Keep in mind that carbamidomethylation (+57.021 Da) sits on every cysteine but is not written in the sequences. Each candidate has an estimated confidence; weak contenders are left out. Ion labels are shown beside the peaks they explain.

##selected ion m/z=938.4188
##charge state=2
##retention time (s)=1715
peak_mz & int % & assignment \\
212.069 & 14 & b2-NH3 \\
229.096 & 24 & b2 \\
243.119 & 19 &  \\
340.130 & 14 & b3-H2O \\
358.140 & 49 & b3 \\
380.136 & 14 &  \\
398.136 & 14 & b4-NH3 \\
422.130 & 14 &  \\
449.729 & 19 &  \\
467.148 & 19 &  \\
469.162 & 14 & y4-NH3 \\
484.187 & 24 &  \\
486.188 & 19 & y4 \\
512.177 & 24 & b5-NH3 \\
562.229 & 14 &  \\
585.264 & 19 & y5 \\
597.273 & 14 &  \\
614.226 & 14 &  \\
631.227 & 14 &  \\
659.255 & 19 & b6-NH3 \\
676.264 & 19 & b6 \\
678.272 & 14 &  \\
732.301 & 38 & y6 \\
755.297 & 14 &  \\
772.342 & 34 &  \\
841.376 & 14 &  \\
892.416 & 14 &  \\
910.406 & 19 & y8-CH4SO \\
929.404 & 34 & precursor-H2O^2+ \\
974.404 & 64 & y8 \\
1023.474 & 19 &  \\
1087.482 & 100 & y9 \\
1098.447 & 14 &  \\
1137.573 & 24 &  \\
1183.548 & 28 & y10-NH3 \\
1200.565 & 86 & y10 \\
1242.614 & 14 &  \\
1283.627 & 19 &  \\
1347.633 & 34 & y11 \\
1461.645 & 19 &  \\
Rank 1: NNEGNFLLNQM[Oxidation]VQDHS
Probability correct: 98%
Chemical formula: C77H118N24O29S; Bond coverage: 9 of 15; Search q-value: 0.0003; Observed mass: 1874.823 Da; Residues the ladder does not order: G4-N5, N9-Q10, Q13-S16

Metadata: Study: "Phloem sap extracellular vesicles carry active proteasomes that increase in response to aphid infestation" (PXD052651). The sample was sourced from Cucumis melo var. momordica. The study characterises the proteome of extracellular vesicles isolated from melon phloem sap and asks how it changes in response to aphid infestation. Vesicle samples from aphid-infested and non-infested plants were analysed; each run holds two pooled samples, with two runs per condition. Sample details: material: phloem sap extracellular vesicles. Protease: trypsin. Instrument = TripleTOF 5600.